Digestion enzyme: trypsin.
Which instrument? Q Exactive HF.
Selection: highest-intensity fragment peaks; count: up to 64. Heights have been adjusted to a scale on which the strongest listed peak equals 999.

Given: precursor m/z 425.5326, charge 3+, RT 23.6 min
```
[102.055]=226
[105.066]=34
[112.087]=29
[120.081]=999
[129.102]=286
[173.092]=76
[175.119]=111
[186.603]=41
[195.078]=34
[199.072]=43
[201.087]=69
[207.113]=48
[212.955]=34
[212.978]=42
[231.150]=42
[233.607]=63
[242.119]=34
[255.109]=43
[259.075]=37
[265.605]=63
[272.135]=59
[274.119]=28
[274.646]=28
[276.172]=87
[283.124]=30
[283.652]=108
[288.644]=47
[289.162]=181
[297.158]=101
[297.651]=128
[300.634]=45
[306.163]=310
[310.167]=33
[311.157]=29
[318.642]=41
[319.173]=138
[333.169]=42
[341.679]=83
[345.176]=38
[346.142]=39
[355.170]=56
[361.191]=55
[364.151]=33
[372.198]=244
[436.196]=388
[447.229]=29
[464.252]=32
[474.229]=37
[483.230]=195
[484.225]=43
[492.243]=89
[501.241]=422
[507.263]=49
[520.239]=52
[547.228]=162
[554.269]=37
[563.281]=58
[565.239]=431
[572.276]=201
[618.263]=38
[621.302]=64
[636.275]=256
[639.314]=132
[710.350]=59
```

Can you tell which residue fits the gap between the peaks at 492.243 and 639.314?
Delta = 147.071; match: phenylalanine (F) (residue mass 147.068).

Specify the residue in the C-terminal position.
Residue: arginine (R).

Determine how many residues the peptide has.
Residue count: 10.

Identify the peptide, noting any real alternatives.
FKESFAEM[+15.9949]NR (0.99)

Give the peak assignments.
y1: 175.119
y2: 289.162
y3: 436.196
y4: 565.239
y4²⁺: 283.124
y5: 636.275
y5²⁺: 318.642
b2: 276.172
b4: 492.243
b5: 639.314
b6: 710.350
y2-NH3: 272.135
y3-CH4SO: 372.198
y4-CH4SO: 501.241
y4-H2O: 547.228
y4-H2O²⁺: 274.119
y5-CH4SO: 572.276
y5-H2O: 618.263
b4-H2O: 474.229
b5-H2O: 621.302
b5-H2O²⁺: 311.157
a4: 464.252
int(AE-CO): 173.092
int(AE): 201.087
int(KES): 345.176
int(ESF-H2O): 346.142
int(ESF): 364.151
imm E: 102.055
imm R-NH3: 112.087
imm F: 120.081

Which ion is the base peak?
You are looking at imm F at m/z 120.081, which corresponds to the immonium ion of phenylalanine.